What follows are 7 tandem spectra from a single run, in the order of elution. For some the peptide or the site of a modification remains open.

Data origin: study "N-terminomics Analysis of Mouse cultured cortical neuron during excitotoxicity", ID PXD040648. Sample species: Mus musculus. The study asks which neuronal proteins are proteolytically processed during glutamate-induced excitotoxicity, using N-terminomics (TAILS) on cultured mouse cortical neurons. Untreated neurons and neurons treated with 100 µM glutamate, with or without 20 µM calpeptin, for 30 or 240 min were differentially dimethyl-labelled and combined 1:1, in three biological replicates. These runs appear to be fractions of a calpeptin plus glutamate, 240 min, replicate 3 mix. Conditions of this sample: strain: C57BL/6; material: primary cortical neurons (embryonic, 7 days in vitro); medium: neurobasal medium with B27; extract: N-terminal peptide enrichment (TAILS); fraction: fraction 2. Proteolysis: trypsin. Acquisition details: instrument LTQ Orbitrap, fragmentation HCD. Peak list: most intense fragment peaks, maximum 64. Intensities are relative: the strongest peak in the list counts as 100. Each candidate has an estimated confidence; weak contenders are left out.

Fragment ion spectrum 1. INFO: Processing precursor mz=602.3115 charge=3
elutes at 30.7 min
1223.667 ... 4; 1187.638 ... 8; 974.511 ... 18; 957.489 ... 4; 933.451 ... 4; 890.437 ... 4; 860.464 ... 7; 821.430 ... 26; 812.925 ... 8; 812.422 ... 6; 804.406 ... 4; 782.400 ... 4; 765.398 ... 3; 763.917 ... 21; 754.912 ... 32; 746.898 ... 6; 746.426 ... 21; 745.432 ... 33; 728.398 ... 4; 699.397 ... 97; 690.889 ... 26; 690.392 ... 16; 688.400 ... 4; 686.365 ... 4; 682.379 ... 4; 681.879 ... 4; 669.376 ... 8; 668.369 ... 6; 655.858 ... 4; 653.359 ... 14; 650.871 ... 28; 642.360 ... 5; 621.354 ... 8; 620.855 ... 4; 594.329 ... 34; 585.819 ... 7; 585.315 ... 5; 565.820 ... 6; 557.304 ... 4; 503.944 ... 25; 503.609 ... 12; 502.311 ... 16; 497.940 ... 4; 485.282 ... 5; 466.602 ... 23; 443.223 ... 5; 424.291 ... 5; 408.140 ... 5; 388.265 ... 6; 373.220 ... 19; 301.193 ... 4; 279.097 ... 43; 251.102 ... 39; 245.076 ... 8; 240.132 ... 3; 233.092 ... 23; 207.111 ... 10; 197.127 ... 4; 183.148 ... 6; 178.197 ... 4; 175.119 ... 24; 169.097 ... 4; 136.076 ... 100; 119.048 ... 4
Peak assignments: 175.119 -> y1 | 388.265 -> y3 | 502.311 -> y4 | 301.193 -> y5(2+) | 745.432 -> y7 | 373.220 -> y7(2+) | 860.464 -> y8 | 974.511 -> y9 | 565.820 -> y10(2+) | 1187.638 -> y11 | 594.329 -> y11(2+) | 650.871 -> y12(2+) | 699.397 -> y13(2+) | 466.602 -> y13(3+) | 763.917 -> y14(2+) | 821.430 -> y15(2+) | 279.097 -> b2 | 408.140 -> b3 | 485.282 -> y4-NH3 | 728.398 -> y7-NH3 | 557.304 -> y10-NH3(2+) | 585.819 -> y11-NH3(2+) | 642.360 -> y12-NH3(2+) | 690.392 -> y13-H2O(2+) | 690.889 -> y13-NH3(2+) | 754.912 -> y14-H2O(2+) | 812.422 -> y15-H2O(2+) | 812.925 -> y15-NH3(2+) | 251.102 -> a2 | 245.076 -> DE internal | 424.291 -> PLGK[Dimethyl] internal | 443.223 -> GK[Dimethyl]ND internal | 653.359 -> PLGK[Dimethyl]ND internal | 136.076 -> imm(Y)
Likeliest peptide: YDEPLGK[Dimethyl]NDGSVNGK[Dimethyl]R 0.90
Mass error: +0.6 ppm
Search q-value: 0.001

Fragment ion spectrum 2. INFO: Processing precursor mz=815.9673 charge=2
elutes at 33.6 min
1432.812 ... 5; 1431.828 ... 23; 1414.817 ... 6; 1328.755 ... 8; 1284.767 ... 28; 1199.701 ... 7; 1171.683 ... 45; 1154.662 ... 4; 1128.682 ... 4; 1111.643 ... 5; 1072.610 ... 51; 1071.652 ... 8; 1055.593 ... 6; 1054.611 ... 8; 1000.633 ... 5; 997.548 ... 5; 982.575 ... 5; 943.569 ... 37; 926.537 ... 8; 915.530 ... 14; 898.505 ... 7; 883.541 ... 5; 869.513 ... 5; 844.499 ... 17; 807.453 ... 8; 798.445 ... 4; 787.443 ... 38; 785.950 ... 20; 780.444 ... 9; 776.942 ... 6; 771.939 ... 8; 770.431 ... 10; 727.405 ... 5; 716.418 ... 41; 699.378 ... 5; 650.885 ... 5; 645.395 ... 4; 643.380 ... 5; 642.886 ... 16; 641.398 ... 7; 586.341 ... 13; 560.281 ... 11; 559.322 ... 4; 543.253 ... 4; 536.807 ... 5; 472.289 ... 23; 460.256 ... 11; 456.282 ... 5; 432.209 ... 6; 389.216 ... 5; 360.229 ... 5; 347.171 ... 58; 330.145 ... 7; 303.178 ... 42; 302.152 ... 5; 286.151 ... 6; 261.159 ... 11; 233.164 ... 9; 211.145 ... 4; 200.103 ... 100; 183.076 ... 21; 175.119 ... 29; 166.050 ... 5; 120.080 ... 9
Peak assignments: 175.119 -> y1 | 303.178 -> y2 | 560.281 -> y4 | 716.418 -> y5 | 787.443 -> y6 | 943.569 -> y7 | 472.289 -> y7(2+) | 1072.610 -> y8 | 536.807 -> y8(2+) | 1171.683 -> y9 | 586.341 -> y9(2+) | 1284.767 -> y10 | 642.886 -> y10(2+) | 1431.828 -> y11 | 780.444 -> y12(2+) | 200.103 -> b2 | 347.171 -> b3 | 460.256 -> b4 | 559.322 -> b5 | 844.499 -> b7 | 915.530 -> b8 | 1071.652 -> b9 | 1199.701 -> b10 | 1328.755 -> b11 | 286.151 -> y2-NH3 | 543.253 -> y4-NH3 | 699.378 -> y5-NH3 | 926.537 -> y7-NH3 | 1055.593 -> y8-NH3 | 1154.662 -> y9-NH3 | 1414.817 -> y11-NH3 | 771.939 -> y12-NH3(2+) | 183.076 -> b2-NH3 | 330.145 -> b3-NH3 | 898.505 -> b8-NH3 | 1054.611 -> b9-NH3 | 807.453 -> prec-NH3(2+) | 233.164 -> FL-CO internal | 261.159 -> FL internal | 360.229 -> FLV internal | 389.216 -> QFL internal | 456.282 -> VEK[Dimethyl]A internal | 120.080 -> imm(F)
Likeliest peptide: AQFLVEK[Dimethyl]AK[Dimethyl]QEQR 0.90
Mass error: -0.1 ppm
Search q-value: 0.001

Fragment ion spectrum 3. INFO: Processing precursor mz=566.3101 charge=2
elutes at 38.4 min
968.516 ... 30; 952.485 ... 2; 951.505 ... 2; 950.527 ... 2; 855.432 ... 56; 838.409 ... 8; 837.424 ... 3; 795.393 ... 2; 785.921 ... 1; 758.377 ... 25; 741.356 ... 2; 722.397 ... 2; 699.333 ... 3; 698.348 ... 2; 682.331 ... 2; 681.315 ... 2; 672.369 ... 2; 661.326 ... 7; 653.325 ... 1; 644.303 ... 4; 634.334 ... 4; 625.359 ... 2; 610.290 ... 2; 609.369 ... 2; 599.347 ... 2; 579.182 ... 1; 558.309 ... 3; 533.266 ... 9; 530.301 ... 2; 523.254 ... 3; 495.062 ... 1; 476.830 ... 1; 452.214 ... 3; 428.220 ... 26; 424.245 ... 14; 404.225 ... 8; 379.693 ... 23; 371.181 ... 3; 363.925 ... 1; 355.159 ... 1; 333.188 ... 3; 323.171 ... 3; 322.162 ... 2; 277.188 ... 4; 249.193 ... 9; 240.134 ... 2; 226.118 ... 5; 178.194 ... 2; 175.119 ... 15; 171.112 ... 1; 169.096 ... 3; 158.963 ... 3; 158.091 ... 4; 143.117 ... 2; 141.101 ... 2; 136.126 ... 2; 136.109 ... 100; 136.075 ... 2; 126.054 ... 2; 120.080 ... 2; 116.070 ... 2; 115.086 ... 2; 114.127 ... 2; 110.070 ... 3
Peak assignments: 175.119 -> y1 | 333.188 -> y3 | 404.225 -> y4 | 533.266 -> y5 | 661.326 -> y6 | 758.377 -> y7 | 379.693 -> y7(2+) | 855.432 -> y8 | 428.220 -> y8(2+) | 968.516 -> y9 | 277.188 -> b2 | 599.347 -> b5 | 158.091 -> y1-NH3 | 644.303 -> y6-NH3 | 322.162 -> y6-H2O(2+) | 741.356 -> y7-NH3 | 371.181 -> y7-NH3(2+) | 837.424 -> y8-H2O | 838.409 -> y8-NH3 | 136.109 -> a1 | 249.193 -> a2 | 226.118 -> PQ internal | 323.171 -> PPQ internal | 355.159 -> PQE internal | 452.214 -> PPQE internal | 523.254 -> PPQEA internal
Likeliest peptide: [Dimethyl:2H(4)]-MIPPQEASAR 0.90
Mass error: +0.1 ppm
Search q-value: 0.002

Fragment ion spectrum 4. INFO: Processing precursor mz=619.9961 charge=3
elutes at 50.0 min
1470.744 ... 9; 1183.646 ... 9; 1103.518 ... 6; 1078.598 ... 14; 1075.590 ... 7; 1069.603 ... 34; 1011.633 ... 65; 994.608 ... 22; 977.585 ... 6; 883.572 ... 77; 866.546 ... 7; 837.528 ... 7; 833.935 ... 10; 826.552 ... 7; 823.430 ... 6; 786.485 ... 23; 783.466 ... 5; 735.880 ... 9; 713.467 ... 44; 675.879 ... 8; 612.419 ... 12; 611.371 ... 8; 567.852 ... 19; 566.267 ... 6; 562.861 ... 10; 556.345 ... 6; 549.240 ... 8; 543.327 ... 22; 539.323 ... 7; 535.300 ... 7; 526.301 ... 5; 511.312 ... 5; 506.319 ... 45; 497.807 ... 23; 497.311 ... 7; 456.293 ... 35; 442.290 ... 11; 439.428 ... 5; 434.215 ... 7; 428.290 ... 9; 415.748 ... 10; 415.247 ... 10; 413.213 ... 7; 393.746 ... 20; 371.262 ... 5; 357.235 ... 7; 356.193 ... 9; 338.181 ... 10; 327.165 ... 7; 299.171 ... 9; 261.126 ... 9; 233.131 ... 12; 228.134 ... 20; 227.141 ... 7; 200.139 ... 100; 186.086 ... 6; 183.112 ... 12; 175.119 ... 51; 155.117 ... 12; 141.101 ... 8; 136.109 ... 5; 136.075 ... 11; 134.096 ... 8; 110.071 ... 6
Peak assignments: 175.119 -> y1 | 543.327 -> y5 | 786.485 -> y7 | 393.746 -> y7(2+) | 1069.603 -> y10 | 535.300 -> y10(2+) | 1183.646 -> y11 | 735.880 -> y14(2+) | 526.301 -> y5-NH3
Likeliest peptide: [Dimethyl]-VM[Oxidation]LGETNPADSK[Dimethyl]PGTIR 0.40

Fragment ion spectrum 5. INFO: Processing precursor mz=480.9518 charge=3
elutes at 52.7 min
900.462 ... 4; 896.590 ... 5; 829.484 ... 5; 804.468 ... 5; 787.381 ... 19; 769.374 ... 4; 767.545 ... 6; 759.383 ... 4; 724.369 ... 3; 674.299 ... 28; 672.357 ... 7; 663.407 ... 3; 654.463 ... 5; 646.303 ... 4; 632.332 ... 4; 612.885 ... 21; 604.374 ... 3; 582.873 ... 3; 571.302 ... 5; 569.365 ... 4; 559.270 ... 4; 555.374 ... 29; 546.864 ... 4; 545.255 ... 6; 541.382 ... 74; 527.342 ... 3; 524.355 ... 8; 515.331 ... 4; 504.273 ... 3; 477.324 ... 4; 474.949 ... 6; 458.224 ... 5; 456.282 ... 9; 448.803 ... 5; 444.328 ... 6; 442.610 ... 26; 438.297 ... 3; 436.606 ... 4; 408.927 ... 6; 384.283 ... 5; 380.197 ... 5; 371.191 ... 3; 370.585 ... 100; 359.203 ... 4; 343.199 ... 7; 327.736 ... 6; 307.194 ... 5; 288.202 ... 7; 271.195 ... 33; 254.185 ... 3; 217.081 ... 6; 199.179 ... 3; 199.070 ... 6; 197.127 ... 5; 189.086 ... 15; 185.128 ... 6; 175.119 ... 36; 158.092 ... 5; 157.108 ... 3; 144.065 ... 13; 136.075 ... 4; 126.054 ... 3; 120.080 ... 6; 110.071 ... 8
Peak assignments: 175.119 -> y1 | 288.202 -> y2 | 444.328 -> y3 | 541.382 -> y4 | 271.195 -> y4(2+) | 654.463 -> y5 | 327.736 -> y5(2+) | 767.545 -> y6 | 384.283 -> y6(2+) | 896.590 -> y7 | 448.803 -> y7(2+) | 555.374 -> y9(2+) | 370.585 -> y9(3+) | 612.885 -> y10(2+) | 408.927 -> y10(3+) | 663.407 -> y11(2+) | 442.610 -> y11(3+) | 217.081 -> b2 | 545.255 -> b5 | 674.299 -> b6 | 787.381 -> b7 | 900.462 -> b8 | 157.108 -> y1-H2O | 158.092 -> y1-NH3 | 524.355 -> y4-NH3 | 546.864 -> y9-NH3(2+) | 604.374 -> y10-NH3(2+) | 199.070 -> b2-H2O | 769.374 -> b7-H2O | 189.086 -> a2 | 646.303 -> a6 | 759.383 -> a7 | 474.949 -> prec-H2O(3+) | 254.185 -> PK[Dimethyl] internal | 343.199 -> GK[Dimethyl]E internal | 456.282 -> GK[Dimethyl]EL internal | 458.224 -> DGK[Dimethyl]E internal
Likeliest peptide: DTDGK[Dimethyl]ELLPK[Dimethyl]IR 0.90
Mass error: -0.8 ppm
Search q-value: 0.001

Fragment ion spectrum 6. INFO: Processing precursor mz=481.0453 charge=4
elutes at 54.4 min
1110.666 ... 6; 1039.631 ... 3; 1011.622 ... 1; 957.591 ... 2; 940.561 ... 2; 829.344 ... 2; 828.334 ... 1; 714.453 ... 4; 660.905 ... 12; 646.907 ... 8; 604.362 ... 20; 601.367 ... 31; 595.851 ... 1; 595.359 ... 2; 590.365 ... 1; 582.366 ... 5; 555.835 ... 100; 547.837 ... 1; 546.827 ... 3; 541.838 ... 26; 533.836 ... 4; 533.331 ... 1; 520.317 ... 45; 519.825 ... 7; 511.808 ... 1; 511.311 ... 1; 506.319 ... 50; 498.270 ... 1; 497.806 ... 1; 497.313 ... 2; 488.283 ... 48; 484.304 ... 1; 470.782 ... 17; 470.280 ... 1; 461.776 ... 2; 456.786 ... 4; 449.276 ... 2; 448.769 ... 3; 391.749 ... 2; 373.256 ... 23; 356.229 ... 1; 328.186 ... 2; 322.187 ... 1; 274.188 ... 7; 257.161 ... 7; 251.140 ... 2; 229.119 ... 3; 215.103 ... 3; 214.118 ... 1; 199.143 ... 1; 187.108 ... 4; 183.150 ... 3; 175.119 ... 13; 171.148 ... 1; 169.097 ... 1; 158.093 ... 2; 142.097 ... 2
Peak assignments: 175.119 -> y1 | 274.188 -> y2 | 373.256 -> y3 | 488.283 -> y4 | 601.367 -> y5 | 714.453 -> y6 | 519.825 -> y10(2+) | 214.118 -> b2 | 391.749 -> b7(2+) | 940.561 -> b9 | 470.782 -> b9(2+) | 1039.631 -> b10 | 520.317 -> b10(2+) | 1110.666 -> b11 | 555.835 -> b11(2+) | 604.362 -> b12(2+) | 660.905 -> b13(2+) | 158.093 -> y1-NH3 | 356.229 -> y3-NH3 | 461.776 -> b9-H2O(2+) | 511.311 -> b10-H2O(2+) | 511.808 -> b10-NH3(2+) | 546.827 -> b11-H2O(2+) | 595.359 -> b12-H2O(2+) | 595.851 -> b12-NH3(2+) | 257.161 -> a3 | 169.097 -> AP internal | 171.148 -> VV-CO internal | 187.108 -> DV-CO internal | 199.143 -> VV internal | 215.103 -> DV internal | 229.119 -> ID internal | 328.186 -> IDV internal
Likeliest peptide: VNAAK[Dimethyl]NK[Dimethyl]TGVAPIIDVVR 0.85
Mass error: +0.0 ppm
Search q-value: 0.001

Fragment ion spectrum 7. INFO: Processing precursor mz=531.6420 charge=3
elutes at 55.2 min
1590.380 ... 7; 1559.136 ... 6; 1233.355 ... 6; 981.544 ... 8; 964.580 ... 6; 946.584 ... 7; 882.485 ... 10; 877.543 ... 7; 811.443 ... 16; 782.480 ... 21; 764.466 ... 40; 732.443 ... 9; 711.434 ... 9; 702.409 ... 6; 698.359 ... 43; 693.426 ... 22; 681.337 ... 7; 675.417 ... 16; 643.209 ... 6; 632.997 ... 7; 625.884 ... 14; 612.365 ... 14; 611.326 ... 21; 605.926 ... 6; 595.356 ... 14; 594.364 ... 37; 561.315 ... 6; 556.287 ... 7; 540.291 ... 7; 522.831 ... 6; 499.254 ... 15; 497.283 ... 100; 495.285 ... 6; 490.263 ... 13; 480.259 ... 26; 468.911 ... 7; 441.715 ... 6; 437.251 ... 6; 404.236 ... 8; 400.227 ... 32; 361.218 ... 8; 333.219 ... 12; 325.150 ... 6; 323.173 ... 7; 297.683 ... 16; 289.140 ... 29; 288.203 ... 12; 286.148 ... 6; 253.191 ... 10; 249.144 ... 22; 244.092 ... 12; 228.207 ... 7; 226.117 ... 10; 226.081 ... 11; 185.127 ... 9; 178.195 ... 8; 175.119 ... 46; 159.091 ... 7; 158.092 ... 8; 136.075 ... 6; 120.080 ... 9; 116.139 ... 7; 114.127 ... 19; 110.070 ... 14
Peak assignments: 175.119 -> y1 | 400.227 -> y3 | 497.283 -> y4 | 249.144 -> y4(2+) | 611.326 -> y5 | 698.359 -> y6 | 811.443 -> y7 | 882.485 -> y8 | 981.544 -> y9 | 625.884 -> y11(2+) | 675.417 -> y12(2+) | 732.443 -> y13(2+) | 244.092 -> b2 | 612.365 -> b5 | 711.434 -> b6 | 782.480 -> b7 | 158.092 -> y1-NH3 | 286.148 -> y2-NH3 | 480.259 -> y4-NH3 | 681.337 -> y6-NH3 | 226.081 -> b2-H2O | 325.150 -> b3-H2O | 594.364 -> b5-H2O | 595.356 -> b5-NH3 | 297.683 -> b5-H2O(2+) | 693.426 -> b6-H2O | 764.466 -> b7-H2O | 877.543 -> b8-H2O | 964.580 -> b9-H2O | 185.127 -> AI internal | 226.117 -> PQ internal | 323.173 -> PPQ internal
Likeliest peptide: ENVIK[Dimethyl]VAISNPPQR 0.90
Mass error: -0.3 ppm
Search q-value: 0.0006